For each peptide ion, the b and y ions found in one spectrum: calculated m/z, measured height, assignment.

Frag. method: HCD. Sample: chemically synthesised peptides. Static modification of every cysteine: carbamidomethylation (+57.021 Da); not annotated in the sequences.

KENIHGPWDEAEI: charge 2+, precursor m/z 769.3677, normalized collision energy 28
132.102 0.07 [y1] / 258.145 0.05 [b2] / 261.145 0.06 [y2] / 332.182 0.04 [y3] / 372.188 0.03 [b3] / 461.224 0.02 [y4] / 481.746 0.04 [b8^2] / 485.272 0.11 [b4]
539.259 0.42 [b9^2] / 603.781 0.51 [b10^2] / 622.331 0.59 [b5] / 639.299 0.82 [b11^2] / 679.352 0.16 [b6] / 703.820 1.00 [b12^2] / 776.405 0.03 [b7] / 859.383 0.07 [y7]
916.405 0.13 [y8] / 962.484 0.11 [b8] / 1053.464 0.13 [y9] / 1077.511 0.14 [b9] / 1206.554 0.11 [b10] / 1277.591 0.17 [b11] / 1406.634 0.03 [b12]

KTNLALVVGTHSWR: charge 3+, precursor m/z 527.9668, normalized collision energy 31
175.119 0.07 [y1] / 230.150 0.02 [b2] / 293.148 0.20 [y4^2] / 343.672 0.07 [y5^2] / 361.198 0.03 [y2] / 372.183 0.19 [y6^2] / 421.717 0.25 [y7^2] / 448.230 0.27 [y3]
457.277 0.03 [b4] / 471.251 0.11 [y8^2] / 527.793 0.17 [y9^2] / 563.312 0.18 [y10^2] / 585.289 0.27 [y4] / 619.854 0.04 [y11^2] / 641.398 0.46 [b6] / 676.875 0.06 [y12^2]
686.337 0.19 [y5] / 727.399 0.19 [y13^2] / 740.466 0.40 [b7] / 743.358 1.00 [y6] / 839.535 0.03 [b8] / 842.427 0.69 [y7] / 896.556 0.03 [b9] / 941.495 0.29 [y8]
997.604 0.03 [b10] / 1054.579 0.13 [y9] / 1125.616 0.10 [y10]

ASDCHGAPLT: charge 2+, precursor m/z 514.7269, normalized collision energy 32
120.066 0.50 [y1] / 159.076 0.10 [b2] / 233.150 0.07 [y2] / 330.202 0.20 [y3] / 350.129 0.08 [b7^2] / 398.656 0.38 [b8^2] / 455.198 0.08 [b9^2] / 571.193 0.07 [b5]
628.214 0.25 [b6] / 699.252 1.00 [b7] / 796.304 0.08 [b8] / 870.377 0.04 [y8] / 909.388 0.29 [b9] / 957.409 0.01 [y9]

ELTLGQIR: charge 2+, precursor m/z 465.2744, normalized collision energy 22
175.119 0.08 [y1] / 243.134 0.13 [b2] / 288.203 0.10 [y2] / 293.687 0.15 [y5^2] / 344.211 0.15 [y6^2] / 400.753 0.02 [y7^2] / 416.262 0.07 [y3] / 457.266 0.03 [b4]
473.283 1.00 [y4] / 586.367 0.40 [y5] / 800.499 0.01 [y7]

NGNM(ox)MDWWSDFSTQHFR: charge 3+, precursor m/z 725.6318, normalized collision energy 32
172.072 0.28 [b2] / 175.119 0.72 [y1] / 286.115 0.17 [b3] / 322.187 0.23 [y2] / 459.246 0.49 [y3] / 562.760 0.34 [y9^2] / 655.799 0.29 [y10^2] / 775.385 0.28 [y6]
871.873 0.17 [y13^2] / 922.453 0.14 [y7] / 1037.480 0.47 [y8] / 1124.512 1.00 [y9] / 1310.591 0.37 [y10]

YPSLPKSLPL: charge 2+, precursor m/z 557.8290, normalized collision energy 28
132.102 0.01 [y1] / 229.155 1.00 [y2] / 261.123 0.19 [b2] / 327.713 0.04 [y6^2] / 342.239 0.03 [y3] / 348.155 0.10 [b3] / 384.255 0.01 [y7^2] / 443.755 0.01 [b8^2]
461.239 0.09 [b4] / 476.297 0.89 [y9^2] / 492.282 0.05 [b9^2] / 557.366 0.03 [y5] / 654.419 0.62 [y6] / 686.387 0.03 [b6] / 767.503 0.11 [y7] / 773.419 0.03 [b7]
854.535 0.30 [y8] / 886.503 0.40 [b8] / 951.587 0.10 [y9] / 983.556 0.01 [b9]

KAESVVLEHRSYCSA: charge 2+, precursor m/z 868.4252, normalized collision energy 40
200.139 0.23 [b2] / 329.182 0.26 [b3] / 416.214 0.14 [b4] / 497.272 0.19 [b9^2] / 515.282 0.18 [b5] / 743.314 0.23 [y6] / 880.373 1.00 [y7] / 1009.416 0.44 [y8]
1122.500 0.72 [y9] / 1221.568 0.61 [y10] / 1320.636 0.10 [y11] / 1407.669 0.13 [y12]

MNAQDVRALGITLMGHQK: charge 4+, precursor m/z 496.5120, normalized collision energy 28
147.113 0.19 [y1] / 246.091 0.32 [b2] / 275.171 0.15 [y2] / 300.650 0.17 [y5^2] / 317.128 0.13 [b3] / 357.192 0.15 [y6^2] / 407.716 0.18 [y7^2] / 412.230 0.15 [y3]
443.714 0.04 [b8^2] / 464.258 0.02 [y8^2] / 469.252 0.72 [y4] / 475.278 0.33 [y13^3] / 492.768 0.15 [y9^2] / 513.621 0.09 [y14^3] / 528.766 0.12 [b10^2] / 556.307 0.12 [y15^3]
560.213 0.04 [b5] / 579.986 0.24 [y16^3] / 600.292 1.00 [y5] / 612.978 0.04 [b17^3] / 618.000 0.24 [y17^3] / 713.376 0.46 [y6] / 769.927 0.27 [y14^2] / 814.424 0.39 [y7]
833.956 0.27 [y15^2] / 869.475 0.09 [y16^2] / 926.497 0.03 [y17^2] / 984.530 0.08 [y9] / 1056.526 0.13 [b10] / 1270.657 0.03 [b12]

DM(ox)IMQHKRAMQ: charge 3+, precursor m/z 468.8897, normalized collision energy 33
147.076 0.47 [y1] / 263.070 0.44 [b2] / 278.117 0.04 [y2] / 317.179 0.03 [y5^2] / 349.154 0.01 [y3] / 376.154 0.05 [b3] / 385.708 0.27 [y6^2] / 449.737 0.14 [y7^2]
505.255 0.17 [y4] / 515.258 0.86 [y8^2] / 528.758 0.01 [b8^2] / 571.800 1.00 [y9^2] / 629.796 0.02 [b10^2] / 633.350 0.17 [y5] / 645.317 0.04 [y10^2] / 770.409 0.15 [y6]
898.468 0.06 [y7] / 1029.508 0.01 [y8]

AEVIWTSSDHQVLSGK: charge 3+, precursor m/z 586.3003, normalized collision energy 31
147.113 0.05 [y1] / 201.087 1.00 [b2] / 204.134 0.13 [y2] / 291.166 0.24 [y3] / 300.155 0.45 [b3] / 384.722 0.03 [y7^2] / 404.250 0.12 [y4] / 413.239 0.04 [b4]
442.235 0.01 [y8^2] / 485.751 0.05 [y9^2] / 503.319 0.06 [y5] / 529.267 0.20 [y10^2] / 579.791 0.40 [y11^2] / 631.377 0.06 [y6] / 672.831 0.63 [y12^2] / 700.366 0.01 [b6]
729.373 0.20 [y13^2] / 768.436 0.07 [y7] / 778.907 0.10 [y14^2] / 883.463 0.03 [y8] / 970.495 0.07 [y9] / 1057.527 0.17 [y10] / 1158.575 0.19 [y11] / 1344.654 0.05 [y12]
1353.643 0.01 [b12] / 1457.738 0.01 [y13]

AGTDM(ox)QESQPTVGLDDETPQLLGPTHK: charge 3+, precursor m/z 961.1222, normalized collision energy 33
129.066 0.04 [b2] / 147.113 0.09 [y1] / 230.114 0.05 [b3] / 284.172 0.18 [y2] / 345.140 0.10 [b4] / 482.272 0.29 [y4] / 492.176 0.11 [b5] / 495.790 0.29 [y9^2]
539.294 1.00 [y5] / 620.234 0.10 [b6] / 652.378 0.38 [y6] / 749.277 0.15 [b7] / 765.462 0.29 [y7] / 810.915 0.06 [y15^2] / 836.309 0.08 [b8] / 860.449 0.03 [y16^2]
893.520 0.06 [y8] / 959.499 0.26 [y18^2] / 964.368 0.30 [b9] / 990.573 0.99 [y9] / 1131.566 0.04 [y21^2] / 1162.468 0.05 [b11] / 1220.663 0.12 [y11] / 1335.690 0.15 [y12]
1450.717 0.23 [y13] / 1620.823 0.17 [y15]